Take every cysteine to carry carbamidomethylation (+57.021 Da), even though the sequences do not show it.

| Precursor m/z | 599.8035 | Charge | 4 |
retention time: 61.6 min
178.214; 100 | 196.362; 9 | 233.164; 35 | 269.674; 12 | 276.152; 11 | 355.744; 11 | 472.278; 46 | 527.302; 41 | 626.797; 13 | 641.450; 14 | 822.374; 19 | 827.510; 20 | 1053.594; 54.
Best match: FLNEHLQEACTPELK[+114.0429]PVEK
P(correct): 0.60
Neutral mass: 2395.185 Da
Annotated peaks: a2 = 233.164 | y2 = 276.152 | y4 = 472.278 | y8²⁺ = 527.302 | y6 = 827.510 | y8 = 1053.594

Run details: The analysed material came from Homo sapiens. The proteins were cleaved with trypsin. Fragment spectra were generated by HCD and measured on Orbitrap Fusion Lumos.